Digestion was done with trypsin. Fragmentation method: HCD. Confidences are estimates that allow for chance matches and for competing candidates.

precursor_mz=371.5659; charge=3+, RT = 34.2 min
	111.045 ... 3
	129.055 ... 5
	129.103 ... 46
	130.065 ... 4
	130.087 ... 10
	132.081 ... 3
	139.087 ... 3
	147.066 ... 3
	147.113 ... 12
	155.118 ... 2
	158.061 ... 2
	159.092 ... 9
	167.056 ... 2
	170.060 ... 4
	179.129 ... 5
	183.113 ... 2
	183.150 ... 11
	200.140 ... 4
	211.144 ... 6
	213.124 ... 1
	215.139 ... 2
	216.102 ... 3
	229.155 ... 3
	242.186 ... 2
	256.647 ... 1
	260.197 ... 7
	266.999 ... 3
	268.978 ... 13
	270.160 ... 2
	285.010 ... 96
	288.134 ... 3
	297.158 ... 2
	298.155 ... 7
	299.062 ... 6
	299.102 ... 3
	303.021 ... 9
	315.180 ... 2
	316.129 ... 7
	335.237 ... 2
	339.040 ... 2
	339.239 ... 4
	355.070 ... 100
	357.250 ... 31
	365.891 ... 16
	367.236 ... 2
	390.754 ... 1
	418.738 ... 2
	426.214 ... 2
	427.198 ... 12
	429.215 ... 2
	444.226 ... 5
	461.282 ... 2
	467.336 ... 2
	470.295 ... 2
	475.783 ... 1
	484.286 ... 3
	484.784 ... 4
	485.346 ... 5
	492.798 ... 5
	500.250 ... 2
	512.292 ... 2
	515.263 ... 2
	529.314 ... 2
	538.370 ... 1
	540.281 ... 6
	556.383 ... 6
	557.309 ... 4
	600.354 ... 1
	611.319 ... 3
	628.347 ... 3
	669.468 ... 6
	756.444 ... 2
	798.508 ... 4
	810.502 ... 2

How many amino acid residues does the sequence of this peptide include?
9 amino acid residues.

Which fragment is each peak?
y(1) 147.113, y(2) 260.197, y(3) 357.250, y(3) 2+ 179.129, y(4) 485.346, y(5) 556.383, y(6) 669.468, y(6) 2+ 335.237, y(7) 798.508, y(8) 2+ 492.798, b(2) 315.180, b(3) 444.226, b(4) 557.309, b(5) 628.347, b(6) 756.444, y(1)-H2O 129.103, y(1)-NH3 130.087, y(2)-H2O 242.186, y(3)-H2O 339.239, y(4)-H2O 467.336, y(7)-H2O 2+ 390.754, y(8)-NH3 2+ 484.286, b(2)-NH3 298.155, b(3)-H2O 426.214, b(3)-NH3 427.198, b(4)-NH3 540.281, b(5)-NH3 611.319, b(7)-NH3 2+ 418.738, a(4) 529.314, a(5) 600.354, precursor-NH3 3+ 365.891, internal-WEI 429.215, internal-WEIA 500.250, Imm-W 159.092

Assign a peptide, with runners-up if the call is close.
KWEIAKPLK
Certainty: near certain

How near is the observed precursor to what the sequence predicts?
Error +0.5 ppm vs. calculated m/z 371.5657.

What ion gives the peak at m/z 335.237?
At m/z 335.237 the ion is y(6) 2+, which denotes the last 6 residues (IAKPLK), charge 2+.